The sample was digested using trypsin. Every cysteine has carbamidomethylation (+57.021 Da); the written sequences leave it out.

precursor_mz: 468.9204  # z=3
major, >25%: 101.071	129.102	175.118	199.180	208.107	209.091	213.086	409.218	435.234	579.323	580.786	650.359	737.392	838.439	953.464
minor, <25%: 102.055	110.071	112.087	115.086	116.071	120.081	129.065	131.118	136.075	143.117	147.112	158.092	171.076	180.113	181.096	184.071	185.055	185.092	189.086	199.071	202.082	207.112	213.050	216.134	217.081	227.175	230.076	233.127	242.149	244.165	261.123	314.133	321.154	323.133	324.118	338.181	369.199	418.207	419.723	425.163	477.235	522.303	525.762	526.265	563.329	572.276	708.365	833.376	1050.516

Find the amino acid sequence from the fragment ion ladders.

With a charge of 3+, the precursor at m/z 468.9204 amounts to 1403.739 Da as a neutral molecule.

y series, read from the C-terminus, beginning at water plus a proton (19.018):
y1 175.118: +156.100 = R
y2 338.181: +163.063 = Y
y3 435.234: +97.053 = P
y4 563.329: +128.095 = K
y5 650.359: +87.030 = S
y6 737.392: +87.033 = S
y7 838.439: +101.047 = T
y8 953.464: +115.025 = D
y9 1050.516: +97.052 = P
Intact peptide (MH+) less the final y ion: 354.23 = residues left unassigned

Putting the steps together: [354.23]PDTSSKPYR. This is not a full sequence.

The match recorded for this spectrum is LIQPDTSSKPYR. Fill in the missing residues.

354.23 Da is LIQ, whose residues add up to 354.227.
The peptide's calculated mass is 1403.741 Da.

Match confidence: 0.99
Fragment ions:
199.18 a2
175.12 y1
435.23 y3
580.79 y10-H2O 2+
101.07 immonium Q
737.39 y6
650.36 y5
953.46 y8
838.44 y7
213.09 int. PD
136.08 immonium Y
185.09 int. PD-CO
418.21 y3-NH3
189.09 int. TS
338.18 y2
563.33 y4
227.18 b2
216.13 int. SK
419.72 y7 2+
321.15 y2-NH3
217.08 int. DT
171.08 int. TS-H2O
158.09 y1-NH3
242.15 int. IQ
233.13 int. PY-CO
1050.52 y9
477.24 y8 2+
314.13 int. PDT
199.07 int. DT-H2O
112.09 immonium R-NH3
261.12 int. PY
525.76 y9 2+
369.20 y6 2+